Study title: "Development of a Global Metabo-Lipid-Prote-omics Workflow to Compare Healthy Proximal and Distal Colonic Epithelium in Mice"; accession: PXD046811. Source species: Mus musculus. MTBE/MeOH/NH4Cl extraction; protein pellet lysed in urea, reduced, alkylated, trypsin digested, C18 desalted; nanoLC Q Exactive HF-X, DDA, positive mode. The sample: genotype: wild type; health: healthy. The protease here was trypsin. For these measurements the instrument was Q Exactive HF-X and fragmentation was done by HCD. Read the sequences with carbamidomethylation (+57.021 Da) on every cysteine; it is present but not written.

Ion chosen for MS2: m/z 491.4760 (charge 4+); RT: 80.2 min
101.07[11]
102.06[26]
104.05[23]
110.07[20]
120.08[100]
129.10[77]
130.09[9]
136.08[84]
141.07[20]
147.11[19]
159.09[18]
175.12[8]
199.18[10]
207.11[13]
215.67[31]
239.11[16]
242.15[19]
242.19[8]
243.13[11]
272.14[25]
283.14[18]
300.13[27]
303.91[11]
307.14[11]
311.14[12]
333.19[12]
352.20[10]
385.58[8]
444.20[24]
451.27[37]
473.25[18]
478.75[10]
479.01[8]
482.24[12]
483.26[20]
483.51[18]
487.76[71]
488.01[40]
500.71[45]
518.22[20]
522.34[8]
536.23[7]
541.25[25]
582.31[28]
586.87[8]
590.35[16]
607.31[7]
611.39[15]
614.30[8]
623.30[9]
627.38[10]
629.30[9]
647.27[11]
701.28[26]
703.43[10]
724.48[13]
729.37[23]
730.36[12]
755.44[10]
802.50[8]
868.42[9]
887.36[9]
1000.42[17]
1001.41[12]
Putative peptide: HTLVMFYAP[Oxidation]WCPHCK 0.65; else HTLVMFYAPW[Oxidation]CPHCK 0.35
Source protein: Protein disulfide-isomerase A5 (Pdia5, Q921X9)
Protein positions: 414-428
Organism: Mus musculus
Precursor neutral mass: 1961.875 Da
Matched peaks (first sequence):
- immonium M, 104.05
- immonium H, 110.07
- immonium F, 120.08
- y1-H2O+, 129.10
- y1-NH3+, 130.09
- immonium Y, 136.08
- y1+, 147.11
- immonium W, 159.09
- b2+, 239.11
- P[Oxidation]W-CO internal, 272.14
- FY-CO internal, 283.14
- P[Oxidation]W internal, 300.13
- y2+, 307.14
- FY internal, 311.14
- b3+, 352.20
- y3+, 444.20
- b4+, 451.27
- b8++, 482.24
- y7++, 500.71
- y8++, 536.23
- y4+, 541.25
- b5+, 582.31
- y5+, 701.28
- b6+, 729.37
- y6+, 887.36
- y7+, 1000.42